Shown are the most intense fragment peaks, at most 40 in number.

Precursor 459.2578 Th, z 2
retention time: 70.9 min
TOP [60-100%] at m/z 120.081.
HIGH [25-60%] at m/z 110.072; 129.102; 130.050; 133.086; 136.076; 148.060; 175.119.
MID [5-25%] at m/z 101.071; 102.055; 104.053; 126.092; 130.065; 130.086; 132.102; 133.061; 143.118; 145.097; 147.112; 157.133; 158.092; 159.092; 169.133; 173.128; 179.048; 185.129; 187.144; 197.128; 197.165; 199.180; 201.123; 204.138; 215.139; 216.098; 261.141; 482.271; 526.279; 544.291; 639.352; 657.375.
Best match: KWQTLIE (confidence 95%)
Modifications: none | Share of listed intensity explained: 22% | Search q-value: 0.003 | Peptide ends: one end was not made by the enzyme | Residues whose order the peaks leave open: K1-T4
Annotated peaks: {"imm. Q": 101.071, "imm. E": 102.055, "y1-H2O": 130.050, "y1": 148.060, "imm. W": 159.092, "y2": 261.141, "b4-H2O": 526.279, "b4": 544.291, "b5-H2O": 639.352, "b5": 657.375}

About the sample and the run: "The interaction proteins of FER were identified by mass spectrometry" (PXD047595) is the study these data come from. Sample organism: Arabidopsis thaliana. Immunoprecipitation-mass spectrometry was used to identify proteins interacting with the receptor-like kinase FERONIA in Arabidopsis, using FER-GFP transgenic plants. A control pull-down was compared with FER-GFP pull-downs at 0 h and 6 h. Experimental condition: genotype: FER-GFP transgenic; treatment: FER-GFP pull-down. Enzymatic digestion was performed using trypsin. Data were collected with HCD fragmentation on Q Exactive Plus.